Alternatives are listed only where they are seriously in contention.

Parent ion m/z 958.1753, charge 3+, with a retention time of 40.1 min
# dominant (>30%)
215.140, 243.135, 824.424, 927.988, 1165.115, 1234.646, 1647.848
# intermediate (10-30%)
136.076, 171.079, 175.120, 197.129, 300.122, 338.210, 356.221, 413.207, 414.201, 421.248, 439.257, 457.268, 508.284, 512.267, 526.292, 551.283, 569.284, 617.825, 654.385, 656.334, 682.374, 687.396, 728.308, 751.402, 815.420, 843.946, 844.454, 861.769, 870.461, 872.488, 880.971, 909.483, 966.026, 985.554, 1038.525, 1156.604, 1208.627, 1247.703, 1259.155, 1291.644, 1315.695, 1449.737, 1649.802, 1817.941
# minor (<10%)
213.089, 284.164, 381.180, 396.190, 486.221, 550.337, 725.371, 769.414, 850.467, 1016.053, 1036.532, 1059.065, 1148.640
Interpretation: EILTSPDSVLGLPTGGTPVGMYHYLVR - 0.99
Mods: none
Chemical formula: C130H206N32O39S
Calculated monoisotopic mass: 2871.4841 Da
Explained intensity: 68%
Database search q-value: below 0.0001
Protein match: Glucosamine-6-phosphate deaminase (nagB, A0A8S0W452)
Taxon: Acididesulfobacillus acetoxydans
Precursor neutral mass: 2871.504 Da
Order not shown by the fragments: E1-I2, P6-D7, S8-V9, P13-T14, G15-T17, P18-V19, G20-M21, Y24-V26
Annotated peaks: [(824.42, "y15 2+"), (1647.85, "y15"), (215.14, "a2"), (243.14, "b2"), (1234.65, "y10"), (1165.12, "y22 2+"), (1038.53, "y8"), (909.48, "y17 2+"), (617.83, "y10 2+"), (966.03, "y18 2+"), (356.22, "b3"), (526.29, "b5-H2O"), (439.26, "b4-H2O"), (414.20, "int. PTGGT"), (880.97, "y16 2+"), (136.08, "imm. Y"), (197.13, "int. PV"), (338.21, "b3-H2O"), (1208.63, "y23 2+"), (815.42, "y15-H2O 2+"), (300.12, "int. SPD"), (1817.94, "y17"), (175.12, "y1"), (687.40, "y5"), (457.27, "b4"), (1156.60, "y22-NH3 2+"), (1315.70, "y25 2+"), (1259.16, "y24 2+"), (1449.74, "y13"), (550.34, "y4"), (1059.07, "y20 2+"), (725.37, "y13 2+"), (213.09, "int. PD"), (850.47, "y6")]

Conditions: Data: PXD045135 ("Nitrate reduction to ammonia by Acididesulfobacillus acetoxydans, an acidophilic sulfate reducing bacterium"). The sample was sourced from Acididesulfobacillus acetoxydans. Sample conditions: strain: DSM 29876; material: cells; medium: anoxic basal medium with glycerol and yeast extract; time: mid-exponential phase; treatment: nitrate as electron acceptor (20 mM nitrate). Cleavage enzyme: trypsin. Acquired on Orbitrap Exploris 480 with HCD.